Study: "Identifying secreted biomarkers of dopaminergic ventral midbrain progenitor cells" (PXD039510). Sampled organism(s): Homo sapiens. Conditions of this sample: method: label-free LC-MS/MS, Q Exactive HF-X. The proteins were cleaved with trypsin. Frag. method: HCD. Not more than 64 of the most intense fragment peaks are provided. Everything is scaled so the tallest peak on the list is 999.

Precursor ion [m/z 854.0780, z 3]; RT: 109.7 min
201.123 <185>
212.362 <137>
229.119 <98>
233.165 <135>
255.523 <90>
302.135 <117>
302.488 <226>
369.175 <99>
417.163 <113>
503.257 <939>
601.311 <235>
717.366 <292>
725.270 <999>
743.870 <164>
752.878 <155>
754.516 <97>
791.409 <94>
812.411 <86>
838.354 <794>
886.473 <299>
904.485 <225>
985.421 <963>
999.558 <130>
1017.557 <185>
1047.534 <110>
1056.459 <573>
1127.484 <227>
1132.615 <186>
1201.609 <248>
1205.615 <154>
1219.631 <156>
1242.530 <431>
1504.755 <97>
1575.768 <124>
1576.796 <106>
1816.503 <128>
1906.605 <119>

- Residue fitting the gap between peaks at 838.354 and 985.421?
  Difference 147.067, in line with phenylalanine (F) (residue mass 147.068).

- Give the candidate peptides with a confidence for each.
  EVGTPHGIILDSVDAAFIC(cys)PGSSR
Reliability: probable, 90%

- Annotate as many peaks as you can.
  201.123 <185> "a2"
212.362 <137> "?"
229.119 <98> "b2"
233.165 <135> "?"
255.523 <90> "?"
302.135 <117> "internal DSV"
302.488 <226> "?"
369.175 <99> "b4-H2O"
417.163 <113> "internal DSVD"
503.257 <939> "y5"
601.311 <235> "b12-H2O++"
717.366 <292> "b14++"
725.270 <999> "y6"
743.870 <164> "b15-H2O++"
752.878 <155> "b15++"
754.516 <97> "?"
791.409 <94> "b8"
812.411 <86> "?"
838.354 <794> "y7"
886.473 <299> "b9-H2O"
904.485 <225> "b9"
985.421 <963> "y8"
999.558 <130> "b10-H2O"
1017.557 <185> "b10"
1047.534 <110> "?"
1056.459 <573> "y9"
1127.484 <227> "y10"
1132.615 <186> "b11"
1201.609 <248> "b12-H2O"
1205.615 <154> "?"
1219.631 <156> "b12"
1242.530 <431> "y11"
1504.755 <97> "b15"
1575.768 <124> "?"
1576.796 <106> "?"
1816.503 <128> "?"
1906.605 <119> "?"

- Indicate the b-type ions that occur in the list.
  b2, b8, b9, b10, b11, b12, b14 and b15.

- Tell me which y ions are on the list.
  y5, y6, y7, y8, y9, y10 and y11.

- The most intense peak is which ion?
  You are looking at y6 at m/z 725.270, which corresponds to the last 6 residues (CPGSSR), charge 1+.